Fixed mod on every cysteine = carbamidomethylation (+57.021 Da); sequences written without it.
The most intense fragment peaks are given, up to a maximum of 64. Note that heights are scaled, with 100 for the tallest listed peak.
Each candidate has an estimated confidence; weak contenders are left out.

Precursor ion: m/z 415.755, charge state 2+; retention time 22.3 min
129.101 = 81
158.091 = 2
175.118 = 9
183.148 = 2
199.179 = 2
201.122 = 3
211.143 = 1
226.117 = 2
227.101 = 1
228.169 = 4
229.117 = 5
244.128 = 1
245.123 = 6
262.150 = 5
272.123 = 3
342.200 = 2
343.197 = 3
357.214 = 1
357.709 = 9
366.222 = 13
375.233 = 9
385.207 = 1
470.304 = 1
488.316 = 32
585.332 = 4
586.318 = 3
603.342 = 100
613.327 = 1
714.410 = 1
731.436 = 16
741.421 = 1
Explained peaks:
| m/z | ion |
|---|---|
| 158.09 | y1-NH3 |
| 175.12 | y1 |
| 201.12 | LS internal |
| 211.14 | b2-NH3 |
| 228.17 | b2 |
| 229.12 | DL internal |
| 244.13 | KD internal |
| 245.12 | y2-NH3 |
| 262.15 | y2 |
| 342.20 | DLL internal |
| 343.20 | b3 |
| 357.21 | y6-H2O++ |
| 357.71 | y6-NH3++ |
| 366.22 | y6++ |
| 375.23 | y3 |
| 470.30 | y4-H2O |
| 488.32 | y4 |
| 585.33 | y5-H2O |
| 586.32 | y5-NH3 |
| 603.34 | y5 |
| 714.41 | y6-NH3 |
| 731.44 | y6 |
Matches:
- VKDLLSR - 0.99
PTMs: none
Cleavages seen: 6 of 6
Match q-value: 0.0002
Precursor neutral mass: 829.495 Da

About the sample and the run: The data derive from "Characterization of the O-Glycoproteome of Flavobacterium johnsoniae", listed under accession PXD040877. Sample origin: Flavobacterium johnsoniae UW101. Experimental condition: strain: UW101; material: soluble fraction; extract: SDS-PAGE gel bands, trypsin digest. Proteolysis: trypsin. Instrument for these spectra: Orbitrap Fusion Lumos.